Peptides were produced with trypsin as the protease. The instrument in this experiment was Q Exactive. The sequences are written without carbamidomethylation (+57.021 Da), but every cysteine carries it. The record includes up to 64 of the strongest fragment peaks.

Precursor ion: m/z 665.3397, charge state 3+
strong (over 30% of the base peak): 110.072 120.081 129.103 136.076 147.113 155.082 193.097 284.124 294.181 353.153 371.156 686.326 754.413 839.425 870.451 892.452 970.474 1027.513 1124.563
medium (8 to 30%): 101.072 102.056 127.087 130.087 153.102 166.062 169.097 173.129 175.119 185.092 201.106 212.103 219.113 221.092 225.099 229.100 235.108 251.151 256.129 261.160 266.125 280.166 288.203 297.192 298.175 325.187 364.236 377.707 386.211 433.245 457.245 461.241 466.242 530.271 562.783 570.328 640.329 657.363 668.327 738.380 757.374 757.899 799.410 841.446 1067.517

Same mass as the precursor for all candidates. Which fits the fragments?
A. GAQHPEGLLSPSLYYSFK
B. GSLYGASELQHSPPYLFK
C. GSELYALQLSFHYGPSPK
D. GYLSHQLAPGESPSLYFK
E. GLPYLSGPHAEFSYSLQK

Answer: D

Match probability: 99%
Peak assignments:
136.076  Y immonium
110.072  H immonium
754.413  y6
155.082  PG internal
193.097  a2
129.103  y1-H2O
120.081  F immonium
147.113  y1
294.181  y2
1027.513  y9
686.326  b6
284.124  PGE internal
1124.563  y10
371.156  PGES internal
870.451  b8
466.242  LSHQ internal
841.446  y7
799.410  b7
457.245  y3
130.087  y1-NH3
225.099  SH internal
377.707  y6^2
185.092  SP internal
280.166  PSL-H2O internal
266.125  HQ internal
562.783  y10^2
127.087  PG-CO internal
657.363  y5
221.092  b2
298.175  PSL internal
169.097  AP internal
101.072  Q immonium
570.328  y4
102.056  E immonium
461.241  PSLY internal
640.329  y5-NH3